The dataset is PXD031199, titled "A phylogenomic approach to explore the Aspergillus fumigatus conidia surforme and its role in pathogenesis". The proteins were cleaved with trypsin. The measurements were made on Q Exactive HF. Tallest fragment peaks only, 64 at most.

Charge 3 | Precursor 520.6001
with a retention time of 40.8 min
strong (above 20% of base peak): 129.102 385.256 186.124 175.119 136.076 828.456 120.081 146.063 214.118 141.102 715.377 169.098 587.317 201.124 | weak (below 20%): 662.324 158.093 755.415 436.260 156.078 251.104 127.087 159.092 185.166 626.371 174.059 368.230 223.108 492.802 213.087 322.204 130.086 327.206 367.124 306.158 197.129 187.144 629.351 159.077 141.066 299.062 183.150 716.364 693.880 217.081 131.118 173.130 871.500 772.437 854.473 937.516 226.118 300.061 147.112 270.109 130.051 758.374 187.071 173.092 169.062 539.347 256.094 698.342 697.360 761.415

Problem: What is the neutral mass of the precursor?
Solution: The neutral mass is 1558.778 Da, from (m/z − 1.00728) × 3.

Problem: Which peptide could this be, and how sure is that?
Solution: [Acetyl]-MEGTDIVESPRKR
Estimated probability: 99%

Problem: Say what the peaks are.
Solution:
175.119 y1
146.063 a1
158.093 y1-17
755.415 y6-17
436.260 y7^2
626.371 y5-17
174.059 b1
492.802 y8^2
322.204 y5^2
629.351 y11^2
772.437 y6
539.347 y4-17

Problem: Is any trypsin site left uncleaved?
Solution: The chain stayed uncut after R11 and K12, which makes 2.

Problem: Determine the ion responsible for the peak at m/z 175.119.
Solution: Identity of m/z 175.119: y1 - the last residue (R), charge 1+.